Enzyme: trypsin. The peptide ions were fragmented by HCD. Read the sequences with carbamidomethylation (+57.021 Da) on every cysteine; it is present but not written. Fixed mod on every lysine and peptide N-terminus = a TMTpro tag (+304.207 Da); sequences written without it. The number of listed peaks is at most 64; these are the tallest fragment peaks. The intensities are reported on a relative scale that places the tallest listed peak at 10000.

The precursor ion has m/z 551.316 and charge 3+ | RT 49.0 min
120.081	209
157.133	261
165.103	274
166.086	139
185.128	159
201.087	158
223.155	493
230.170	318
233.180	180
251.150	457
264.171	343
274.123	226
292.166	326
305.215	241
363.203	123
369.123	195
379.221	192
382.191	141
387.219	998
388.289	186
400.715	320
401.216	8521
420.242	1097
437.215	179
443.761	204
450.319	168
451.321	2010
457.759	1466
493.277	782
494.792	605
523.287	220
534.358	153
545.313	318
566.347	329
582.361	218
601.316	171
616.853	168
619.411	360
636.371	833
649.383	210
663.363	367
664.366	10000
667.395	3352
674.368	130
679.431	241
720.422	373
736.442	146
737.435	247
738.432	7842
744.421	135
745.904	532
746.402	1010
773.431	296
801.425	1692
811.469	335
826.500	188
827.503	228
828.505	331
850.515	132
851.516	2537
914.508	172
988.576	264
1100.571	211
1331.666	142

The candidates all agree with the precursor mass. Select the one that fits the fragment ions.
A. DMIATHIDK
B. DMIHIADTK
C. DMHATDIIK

The answer is B. Counting the matched b and y ions gives 9 for A, 16 for B and 4 for C.

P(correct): 99%
Assigned peaks: 157.133 int. IA-CO, 185.128 int. IA, 223.155 int. IH-CO, 251.150 int. IH, 305.215 whole tag, 382.191 int. MIH, 401.216 b4++, 420.242 b1, 437.215 int. HIAD, 451.321 y1, 457.759 b5++, 493.277 b6++, 494.792 y6++, 523.287 a2, 534.358 y2-H2O, 545.313 precursor-H2O+++, 601.316 b8++, 616.853 y8++, 636.371 a3, 649.383 y3-H2O, 664.366 b3, 667.395 y3, 720.422 y4-H2O, 738.432 y4, 773.431 a4, 801.425 b4, 851.516 y5, 914.508 b5, 988.576 y6, 1100.571 b7